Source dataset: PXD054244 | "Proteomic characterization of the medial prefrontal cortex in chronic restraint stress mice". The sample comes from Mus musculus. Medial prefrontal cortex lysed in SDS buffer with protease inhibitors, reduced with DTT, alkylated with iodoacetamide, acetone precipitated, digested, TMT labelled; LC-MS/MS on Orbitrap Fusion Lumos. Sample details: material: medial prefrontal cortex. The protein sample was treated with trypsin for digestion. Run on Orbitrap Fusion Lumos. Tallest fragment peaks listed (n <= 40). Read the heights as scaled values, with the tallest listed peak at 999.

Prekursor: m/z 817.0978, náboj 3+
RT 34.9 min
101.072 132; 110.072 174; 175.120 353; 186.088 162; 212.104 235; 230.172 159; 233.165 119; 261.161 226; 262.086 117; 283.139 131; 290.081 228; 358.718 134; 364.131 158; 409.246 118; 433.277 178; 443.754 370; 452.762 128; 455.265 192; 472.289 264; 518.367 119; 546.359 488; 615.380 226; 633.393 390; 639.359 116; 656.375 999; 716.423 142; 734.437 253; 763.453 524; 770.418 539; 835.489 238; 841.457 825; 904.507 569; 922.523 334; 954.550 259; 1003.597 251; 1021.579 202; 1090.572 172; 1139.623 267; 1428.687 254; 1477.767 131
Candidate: [TMTpro]-AGISTTSVC[Carbamidomethyl]EGQIANPSPISR - 0.99
Theoretical neutral mass: 2448.2603 Da | Intensity explained: 74% | Bond coverage: 14 of 20 | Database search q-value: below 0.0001 | Source protein: Protein FAM222B (Fam222b, Q6P539) | Position in protein: 280-300 | Stretches of unproven order: A1-G2, C9-E10, G11-Q12, P16-S17, P18-S20
Identified fragments: 101.072 [imm(Q)], 175.120 [y1], 186.088 [GQ internal], 212.104 [NP internal], 262.086 [C[Carbamidomethyl]E-CO internal], 283.139 [ANP internal], 290.081 [C[Carbamidomethyl]E internal], 433.277 [b2], 455.265 [y4-NH3], 472.289 [y4], 518.367 [a3], 546.359 [b3], 615.380 [b4-H2O], 633.393 [b4], 656.375 [y6], 716.423 [b5-H2O], 734.437 [b5], 770.418 [y7], 835.489 [b6], 841.457 [y8], 904.507 [b7-H2O], 922.523 [b7], 954.550 [y9], 1021.579 [b8], 1139.623 [y11], 1428.687 [y13]